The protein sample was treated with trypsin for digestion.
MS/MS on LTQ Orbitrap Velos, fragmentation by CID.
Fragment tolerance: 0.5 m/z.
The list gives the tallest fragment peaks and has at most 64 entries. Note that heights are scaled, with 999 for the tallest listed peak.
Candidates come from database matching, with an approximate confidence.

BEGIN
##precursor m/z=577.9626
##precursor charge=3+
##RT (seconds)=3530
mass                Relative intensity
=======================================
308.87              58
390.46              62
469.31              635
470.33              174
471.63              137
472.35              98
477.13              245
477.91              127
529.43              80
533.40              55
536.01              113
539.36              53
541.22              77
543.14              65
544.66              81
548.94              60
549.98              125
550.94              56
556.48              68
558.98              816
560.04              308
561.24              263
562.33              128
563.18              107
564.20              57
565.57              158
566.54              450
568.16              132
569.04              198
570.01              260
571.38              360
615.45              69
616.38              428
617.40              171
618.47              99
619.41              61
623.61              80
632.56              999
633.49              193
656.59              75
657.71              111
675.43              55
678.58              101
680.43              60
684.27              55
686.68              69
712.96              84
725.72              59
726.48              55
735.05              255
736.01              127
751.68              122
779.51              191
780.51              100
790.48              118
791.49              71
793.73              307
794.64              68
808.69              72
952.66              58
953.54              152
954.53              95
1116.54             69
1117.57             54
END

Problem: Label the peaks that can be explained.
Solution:
469.31	y_4
616.38	y_5
308.87	y_5²⁺
779.51	y_6
471.63	y_7²⁺
529.43	y_8²⁺
675.43	b_6
790.48	b_7
953.54	b_8
477.13	b_8²⁺
1116.54	b_9
558.98	b_9²⁺
632.56	b_10²⁺
793.73	b_13²⁺
549.98	b_9-H2O²⁺
470.33	y_4+i
617.40	y_5+i
780.51	y_6+i
791.49	b_7+i
954.53	b_8+i
1117.57	b_9+i

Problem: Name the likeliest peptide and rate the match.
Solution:
#1 DHVLPIDYYFPPQK (confident)

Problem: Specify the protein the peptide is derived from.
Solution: Androgen receptor (AR, P10275), residues 545 to 558.